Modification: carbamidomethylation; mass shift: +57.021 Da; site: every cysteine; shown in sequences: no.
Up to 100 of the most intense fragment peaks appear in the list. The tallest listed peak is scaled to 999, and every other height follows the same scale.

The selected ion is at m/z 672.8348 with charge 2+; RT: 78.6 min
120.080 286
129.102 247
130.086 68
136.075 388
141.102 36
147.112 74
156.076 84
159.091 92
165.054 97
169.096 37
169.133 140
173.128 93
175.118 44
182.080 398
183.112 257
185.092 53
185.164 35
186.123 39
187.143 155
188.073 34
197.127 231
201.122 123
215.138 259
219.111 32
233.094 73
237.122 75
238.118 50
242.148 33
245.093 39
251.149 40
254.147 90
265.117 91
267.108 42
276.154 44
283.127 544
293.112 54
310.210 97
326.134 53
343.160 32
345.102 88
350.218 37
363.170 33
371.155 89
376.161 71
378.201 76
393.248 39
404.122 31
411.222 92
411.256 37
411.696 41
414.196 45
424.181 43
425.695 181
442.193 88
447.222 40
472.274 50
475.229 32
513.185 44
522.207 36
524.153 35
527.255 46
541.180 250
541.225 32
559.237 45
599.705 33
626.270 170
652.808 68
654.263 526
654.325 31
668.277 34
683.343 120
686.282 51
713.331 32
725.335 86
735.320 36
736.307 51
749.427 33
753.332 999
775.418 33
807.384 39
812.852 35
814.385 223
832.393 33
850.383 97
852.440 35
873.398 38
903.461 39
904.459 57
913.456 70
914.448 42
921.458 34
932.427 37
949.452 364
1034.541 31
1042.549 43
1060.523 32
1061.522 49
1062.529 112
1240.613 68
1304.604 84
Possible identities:
1. CNEHLVPVLTY | 99%
PTMs: only the fixed ones | Intensity explained: 56% | Cleavages seen: 8 of 10 | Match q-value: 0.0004 | Protein: Titin (Ttn, A2ASS6) | Residues: 16418-16428 | Taxon: Mus musculus | Observed mass: 1343.655 Da | Stretches of unproven order: C1-E3
Fragment ions: b6+ (753.332) | y2+ (283.127) | b5+ (654.263) | y1+ (182.080) | imm Y (136.075) | b8+ (949.452) | internal LT (215.138) | b4+ (541.180) | internal VP (197.127) | b7++ (425.695) | a5+ (626.270) | internal LT-CO (187.143) | internal VP-CO (169.133) | b9+ (1062.529) | b7+ (850.383) | internal LVP (310.210) | y2-H2O+ (265.117) | a6+ (725.335) | y3-H2O+ (378.201) | b6-NH3+ (736.307) | a4+ (513.185) | internal EH (267.108) | internal HL (251.149) | b8-NH3+ (932.427) | internal HLV (350.218) | internal PVLT (411.256) | b6-H2O+ (735.320) | b4-NH3+ (524.153) | a8+ (921.458) | b8++ (475.229) | a9+ (1034.541) | b3+ (404.122)

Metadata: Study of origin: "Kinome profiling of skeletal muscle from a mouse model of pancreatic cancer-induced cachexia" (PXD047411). Sample species: Mus musculus. Sample conditions: strain: C57BL/6J; material: quadriceps muscle; extract: multiplexed kinase inhibitor bead enrichment. The digestion used trypsin. Acquisition details: instrument Q Exactive HF, fragmentation HCD.